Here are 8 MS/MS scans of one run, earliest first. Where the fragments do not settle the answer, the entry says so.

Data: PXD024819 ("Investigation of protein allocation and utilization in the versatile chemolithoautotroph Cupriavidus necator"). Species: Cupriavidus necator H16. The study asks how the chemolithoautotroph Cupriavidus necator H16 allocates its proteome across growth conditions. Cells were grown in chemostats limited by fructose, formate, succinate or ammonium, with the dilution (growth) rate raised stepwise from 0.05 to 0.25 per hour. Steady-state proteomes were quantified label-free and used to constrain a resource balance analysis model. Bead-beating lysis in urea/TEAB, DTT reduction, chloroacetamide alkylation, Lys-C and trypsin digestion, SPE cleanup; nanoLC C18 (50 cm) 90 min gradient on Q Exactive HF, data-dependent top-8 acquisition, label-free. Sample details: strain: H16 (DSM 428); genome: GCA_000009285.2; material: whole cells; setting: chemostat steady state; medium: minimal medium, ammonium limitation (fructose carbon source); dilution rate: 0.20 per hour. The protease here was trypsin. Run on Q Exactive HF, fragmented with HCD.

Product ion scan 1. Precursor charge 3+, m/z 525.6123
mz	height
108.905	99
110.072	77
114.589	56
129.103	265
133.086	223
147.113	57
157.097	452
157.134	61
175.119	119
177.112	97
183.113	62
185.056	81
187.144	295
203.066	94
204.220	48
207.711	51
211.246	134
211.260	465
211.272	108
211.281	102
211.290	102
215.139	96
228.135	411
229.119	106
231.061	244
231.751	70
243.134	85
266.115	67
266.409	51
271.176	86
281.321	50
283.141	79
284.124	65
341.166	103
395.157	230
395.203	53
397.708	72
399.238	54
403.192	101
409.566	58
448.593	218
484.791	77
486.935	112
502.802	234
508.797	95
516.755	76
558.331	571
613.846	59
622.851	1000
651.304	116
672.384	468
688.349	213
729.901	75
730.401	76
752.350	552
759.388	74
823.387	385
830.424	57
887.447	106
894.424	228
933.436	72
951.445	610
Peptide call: DDVEVKREEVTVR at M+1 (very strong, 99%)
Modified residues: none | Theoretical neutral mass: 1572.8107 Da | Protein: Argininosuccinate synthase (argG, Q0JY61) | Protein's organism: Cupriavidus necator | Order not fixed by the main ion series: K6-V12
Identified fragments: 175.119 (y1+); 203.066 (a2+); 231.061 (b2+); 448.593 (y11+++); 486.935 (y12+++); 508.797 (y8++); 558.331 (y9++); 613.846 (y10-H2O++); 622.851 (y10++); 672.384 (y11++); 729.901 (y12++); 730.401 (y12++ M+1)

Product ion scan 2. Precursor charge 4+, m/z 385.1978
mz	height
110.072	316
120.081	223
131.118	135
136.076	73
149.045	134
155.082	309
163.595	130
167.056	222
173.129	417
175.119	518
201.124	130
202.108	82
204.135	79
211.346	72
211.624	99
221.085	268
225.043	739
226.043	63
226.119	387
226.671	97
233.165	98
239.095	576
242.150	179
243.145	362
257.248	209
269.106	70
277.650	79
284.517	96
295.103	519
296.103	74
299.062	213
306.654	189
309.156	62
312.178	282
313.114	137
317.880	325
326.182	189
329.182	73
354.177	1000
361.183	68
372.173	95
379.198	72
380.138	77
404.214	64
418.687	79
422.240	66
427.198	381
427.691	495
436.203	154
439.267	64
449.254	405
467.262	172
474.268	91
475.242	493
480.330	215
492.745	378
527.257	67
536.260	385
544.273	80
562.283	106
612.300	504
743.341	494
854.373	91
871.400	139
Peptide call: PGAQLSLQMHYHR (very strong, 99%)
Modified residues: none | Theoretical neutral mass: 1536.7620 Da | Protein: mannose-1-phosphate guanylyltransferase (manC2, Q0K7P0) | Protein's organism: Cupriavidus necator | Order not fixed by the main ion series: P1-G2
Identified fragments: 110.072 (immonium H); 136.076 (immonium Y); 155.082 (b2+); 173.129 (internal LS-CO); 175.119 (y1+); 201.124 (internal LS); 226.119 (b3+); 242.150 (internal QL); 269.106 (internal MH); 306.654 (y4++); 312.178 (y2+); 326.182 (a4+); 329.182 (internal QLS); 354.177 (b4+); 372.173 (y5++); 427.691 (y6-NH3++); 436.203 (y6++); 439.267 (a5+); 449.254 (b5-H2O+); 467.262 (b5+); 475.242 (y3+); 492.745 (y7++); 527.257 (y8-H2O++); 536.260 (y8++); 612.300 (y4+); 743.341 (y5+); 854.373 (y6-NH3+); 871.400 (y6+)

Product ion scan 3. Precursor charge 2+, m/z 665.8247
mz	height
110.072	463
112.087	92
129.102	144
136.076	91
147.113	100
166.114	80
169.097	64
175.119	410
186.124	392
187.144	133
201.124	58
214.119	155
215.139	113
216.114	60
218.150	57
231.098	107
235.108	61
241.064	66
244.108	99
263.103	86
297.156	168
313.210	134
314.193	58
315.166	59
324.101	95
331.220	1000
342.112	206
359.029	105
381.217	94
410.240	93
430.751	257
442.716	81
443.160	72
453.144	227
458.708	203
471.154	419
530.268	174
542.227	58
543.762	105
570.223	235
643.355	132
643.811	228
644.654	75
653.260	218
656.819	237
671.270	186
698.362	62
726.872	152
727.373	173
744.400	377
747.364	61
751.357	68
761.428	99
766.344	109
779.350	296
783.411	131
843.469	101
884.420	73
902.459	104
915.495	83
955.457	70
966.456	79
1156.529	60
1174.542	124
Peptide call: C(pyrocam)PTEVTITDRR (moderate, 75%)
Identified fragments: 112.087 (immonium R-NH3); 175.119 (y1+); 187.144 (internal TI-CO); 201.124 (internal VT); 215.139 (internal TI); 231.098 (internal TE); 241.064 (b2+); 313.210 (y2-H2O+); 314.193 (y2-NH3+); 324.101 (b3-H2O+); 331.220 (y2+); 342.112 (b3+); 381.217 (y6++); 430.751 (y7++); 443.160 (a4+); 453.144 (b4-H2O+); 471.154 (b4+); 530.268 (y4-NH3+); 542.227 (a5+); 570.223 (b5+); 643.355 (y5-NH3+); 653.260 (b6-H2O+); 656.819 (precursor-H2O++); 671.270 (b6+); 744.400 (y6-NH3+); 761.428 (y6+); 766.344 (b7-H2O+); 843.469 (y7-NH3+); 1156.529 (b10+)

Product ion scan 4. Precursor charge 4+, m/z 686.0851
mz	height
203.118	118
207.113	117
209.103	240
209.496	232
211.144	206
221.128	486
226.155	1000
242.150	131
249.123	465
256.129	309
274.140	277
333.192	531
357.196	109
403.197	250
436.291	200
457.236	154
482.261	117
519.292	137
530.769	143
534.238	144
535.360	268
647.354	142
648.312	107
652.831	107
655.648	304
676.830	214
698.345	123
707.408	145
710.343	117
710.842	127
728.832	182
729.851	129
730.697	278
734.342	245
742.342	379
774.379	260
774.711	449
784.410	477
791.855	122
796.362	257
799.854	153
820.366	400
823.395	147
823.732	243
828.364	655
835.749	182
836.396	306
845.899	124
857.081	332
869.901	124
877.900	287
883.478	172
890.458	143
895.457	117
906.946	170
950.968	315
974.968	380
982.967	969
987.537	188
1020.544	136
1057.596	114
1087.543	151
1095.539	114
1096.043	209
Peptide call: TATFMPKPIVGDN(deam)GSGM(ox)HVHQSVWK (moderate, 65%); else TATFM(ox)PKPIVGDN(deam)GSGMHVHQSVWK (very weak, 25%)
Same sequence; the site is what is uncertain.
Protein: Glutamine synthetase (glnA1, Q0K990) | Protein's organism: Cupriavidus necator
Identified fragments for the first candidate: 211.144 (internal PI); 221.128 (internal TF-CO); 226.155 (internal PK); 249.123 (internal TF); 256.129 (b3-H2O+); 274.140 (b3+); 333.192 (y2+); 357.196 (internal MPK); 403.197 (b4-H2O+); 436.291 (internal PKPI); 482.261 (internal PIVGD); 519.292 (y4+); 534.238 (b5-H2O+); 535.360 (internal PKPIV); 647.354 (y5+); 655.648 (y18+++); 698.345 (y19+++); 710.343 (y13-CH4SO++); 710.842 (y13-CH4SO++ M+1); 730.697 (y20+++); 742.342 (y13++); 774.379 (y21+++); 774.711 (y21+++ M+1); 784.410 (y6+); 796.362 (y15-CH4SO++); 799.854 (y14++); 823.395 (y22+++); 823.732 (y22+++ M+1); 828.364 (y15++); 845.899 (y16-CH4SO++); 857.081 (y23+++); 877.900 (y16++); 883.478 (y7+); 950.968 (y18-CH4SO++); 982.967 (y18++); 987.537 (b9+); 1020.544 (y8+); 1095.539 (y20++); 1096.043 (y20++ M+1)

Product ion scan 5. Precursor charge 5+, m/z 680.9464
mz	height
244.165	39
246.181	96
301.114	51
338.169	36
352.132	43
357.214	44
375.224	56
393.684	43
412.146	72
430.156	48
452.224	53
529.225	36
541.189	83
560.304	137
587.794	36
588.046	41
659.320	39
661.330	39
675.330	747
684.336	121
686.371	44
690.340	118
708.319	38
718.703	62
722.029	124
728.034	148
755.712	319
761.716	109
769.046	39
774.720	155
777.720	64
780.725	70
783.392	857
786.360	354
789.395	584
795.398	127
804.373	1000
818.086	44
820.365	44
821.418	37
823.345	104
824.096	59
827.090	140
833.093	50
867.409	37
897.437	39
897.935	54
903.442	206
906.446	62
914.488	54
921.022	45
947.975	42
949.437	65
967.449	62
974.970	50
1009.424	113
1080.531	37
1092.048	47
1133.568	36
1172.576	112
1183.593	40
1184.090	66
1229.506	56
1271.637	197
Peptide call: KLSDIELDEEVKPSSSHSSLTTLVEN(deam)GQEVK at M+1 (strong, 90%)
Modified residues: deamidation on N26 | Theoretical neutral mass: 3398.6941 Da | Protein: Dyp-type peroxidase (H16_B0946, Q0K2N7) | Protein's organism: Cupriavidus necator | Order not fixed by the main ion series: K1-E6, L7-D8, K12-H17, G27-Q28, V30-K31
Identified fragments: 246.181 (y2+); 301.114 (internal N(deam)GQ); 338.169 (y6++); 357.214 (y3-H2O+); 375.224 (y3+); 393.684 (y7-H2O++); 430.156 (internal EN(deam)GQ); 452.224 (y8++); 560.304 (y5+); 661.330 (b18+++); 675.330 (y6+); 686.371 (b6+); 690.340 (b19+++); 728.034 (b20+++); 761.716 (b21+++); 786.360 (y7-H2O+); 795.398 (b22+++); 804.373 (y7+); 833.093 (b23+++); 903.442 (y8+); 914.488 (b8+); 947.975 (b17++); 1133.568 (b21-NH3++); 1172.576 (b10+); 1183.593 (b22-H2O++); 1184.090 (b22-NH3++); 1271.637 (b11+)

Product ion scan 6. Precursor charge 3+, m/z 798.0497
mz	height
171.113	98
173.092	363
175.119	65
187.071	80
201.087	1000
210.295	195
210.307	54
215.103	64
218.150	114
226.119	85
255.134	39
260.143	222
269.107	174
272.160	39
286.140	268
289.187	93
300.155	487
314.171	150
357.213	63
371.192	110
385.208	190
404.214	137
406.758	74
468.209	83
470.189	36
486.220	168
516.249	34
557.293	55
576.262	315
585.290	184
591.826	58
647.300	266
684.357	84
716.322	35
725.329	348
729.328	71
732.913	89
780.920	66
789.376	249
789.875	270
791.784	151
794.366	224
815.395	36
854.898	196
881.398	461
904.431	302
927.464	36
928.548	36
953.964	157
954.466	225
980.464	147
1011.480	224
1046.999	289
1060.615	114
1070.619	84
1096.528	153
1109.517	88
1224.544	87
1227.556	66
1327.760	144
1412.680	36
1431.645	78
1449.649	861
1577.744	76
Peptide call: AEVADVVMKPQN(deam)EVSFAGDDAAK (very strong, 98%)
Modified residues: deamidation on N12 | Theoretical neutral mass: 2391.1264 Da | Protein: Probable transcriptional regulatory protein H16_A0916 (H16_A0916, Q0KD59) | Protein's organism: Cupriavidus necator | Order not fixed by the main ion series: A1-E2, P10-Q11, G18-D19, A22-K23
Identified fragments: 171.113 (internal VA); 173.092 (a2+); 187.071 (internal AD); 201.087 (b2+); 215.103 (internal DV); 218.150 (y2+); 226.119 (internal PQ); 260.143 (internal MK); 272.160 (a3+); 286.140 (internal VAD); 289.187 (y3+); 300.155 (b3+); 314.171 (internal DVV); 371.192 (b4+); 385.208 (internal VADV); 404.214 (y4+); 468.209 (b5-H2O+); 470.189 (internal PQN(deam)E); 486.220 (b5+); 557.293 (a6+); 576.262 (y6+); 585.290 (b6+); 647.300 (y7+); 684.357 (b7+); 716.322 (y14-H2O++); 725.329 (y14++); 789.376 (y15++); 789.875 (y15++ M+1); 794.366 (y8+); 815.395 (b8+); 854.898 (y16++); 881.398 (y9+); 904.431 (y17++); 953.964 (y18++); 954.466 (y18++ M+1); 980.464 (y10+); 1011.480 (y19++); 1046.999 (y20++); 1096.528 (y21++); 1109.517 (y11+); 1224.544 (y12+); 1412.680 (b13+); 1431.645 (y14-H2O+); 1449.649 (y14+); 1577.744 (y15+)

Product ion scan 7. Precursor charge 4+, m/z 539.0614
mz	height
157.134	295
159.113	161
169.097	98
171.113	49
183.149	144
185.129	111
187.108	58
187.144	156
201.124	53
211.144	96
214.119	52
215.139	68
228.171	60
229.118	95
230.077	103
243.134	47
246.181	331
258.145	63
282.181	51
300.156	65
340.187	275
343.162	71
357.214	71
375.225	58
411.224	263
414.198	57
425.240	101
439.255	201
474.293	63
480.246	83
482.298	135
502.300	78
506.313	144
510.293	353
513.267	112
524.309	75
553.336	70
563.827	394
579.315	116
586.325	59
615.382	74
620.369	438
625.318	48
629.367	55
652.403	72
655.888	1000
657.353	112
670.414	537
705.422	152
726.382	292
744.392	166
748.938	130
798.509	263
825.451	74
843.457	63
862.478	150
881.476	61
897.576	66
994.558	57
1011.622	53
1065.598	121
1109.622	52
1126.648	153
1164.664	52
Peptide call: APIEVFSVAIN(deam)NVKPVVEVK (very strong, 98%)
Modified residues: deamidation on N11 | Theoretical neutral mass: 2152.2144 Da | Protein: Small ribosomal subunit protein uS7 (rpsG, Q0K610) | Protein's organism: Cupriavidus necator | Order not fixed by the main ion series: A1-P2, P15-V16, V19-K20
Identified fragments: 157.134 (internal AI-CO); 159.113 (internal SV-CO); 169.097 (b2+); 171.113 (internal VA); 183.149 (internal PI-CO); 185.129 (internal AI); 187.108 (internal SV); 201.124 (internal EV-CO); 211.144 (internal PI); 214.119 (internal NV); 215.139 (internal IE-CO); 228.171 (y2-H2O+); 229.118 (internal EV); 230.077 (internal N(deam)N); 243.134 (internal IE); 246.181 (y2+); 258.145 (internal SVA); 282.181 (b3+); 300.156 (internal AIN(deam)); 340.187 (internal PIE); 343.162 (internal IN(deam)N); 357.214 (y3-H2O+); 375.225 (y3+); 411.224 (b4+); 414.198 (internal AIN(deam)N); 425.240 (internal PVVE); 439.255 (internal PIEV); 474.293 (y4+); 482.298 (a5+); 506.313 (y9++); 510.293 (b5+); 524.309 (internal PVVEV); 563.827 (y10++); 586.325 (internal PIEVF); 620.369 (y11++); 652.403 (y6-H2O+); 655.888 (y12++); 670.414 (y6+); 705.422 (y13++); 726.382 (b7-H2O+); 744.392 (b7+); 748.938 (y14++); 798.509 (y7+); 825.451 (b8-H2O+); 843.457 (b8+); 897.576 (y8+); 1011.622 (y9+); 1109.622 (y10-NH3+); 1126.648 (y10+)

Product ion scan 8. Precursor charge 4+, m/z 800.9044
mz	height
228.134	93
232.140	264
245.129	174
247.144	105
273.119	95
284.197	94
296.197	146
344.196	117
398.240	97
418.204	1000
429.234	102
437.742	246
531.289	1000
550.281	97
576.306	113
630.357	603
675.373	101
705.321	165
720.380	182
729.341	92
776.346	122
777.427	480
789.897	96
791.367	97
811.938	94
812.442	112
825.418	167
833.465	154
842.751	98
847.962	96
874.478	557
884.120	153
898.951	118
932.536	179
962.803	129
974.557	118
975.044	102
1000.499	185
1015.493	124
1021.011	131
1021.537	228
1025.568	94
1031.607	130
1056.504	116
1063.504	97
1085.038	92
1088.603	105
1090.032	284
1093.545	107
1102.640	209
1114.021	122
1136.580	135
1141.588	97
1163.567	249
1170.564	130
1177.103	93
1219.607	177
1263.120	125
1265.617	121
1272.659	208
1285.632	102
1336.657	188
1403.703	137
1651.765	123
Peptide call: VTLDFVGKIDGEEFAGGKAEDFPFVLGEGR at M+1 (very strong, 99%)
Modified residues: none | Theoretical neutral mass: 3198.5873 Da | Protein: Trigger factor (tig, Q0KBK5) | Protein's organism: Cupriavidus necator | Order not fixed by the main ion series: V1-T2, G7-K8, G11-E13, G16-K18, G27-E28, G29-R30
Identified fragments: 232.140 (y2+); 245.129 (internal FP); 247.144 (internal FV); 296.197 (b3-H2O+); 344.196 (internal PFV); 418.204 (y4+); 429.234 (b4+); 437.742 (y8++); 531.289 (y5+); 576.306 (b5+); 630.357 (y6+); 675.373 (b6+); 777.427 (y7+); 789.897 (y15++); 825.418 (y16++); 874.478 (y8+); 898.951 (y17++); 962.803 (y27+++); 1000.499 (y28+++); 1021.537 (y9+); 1056.504 (y20++); 1088.603 (b10+); 1090.032 (b21++); 1114.021 (y21++); 1136.580 (y10+); 1163.567 (b22++); 1170.564 (y22++); 1263.120 (y24++); 1265.617 (y11+); 1285.632 (b24++); 1336.657 (y12+); 1403.703 (b13+)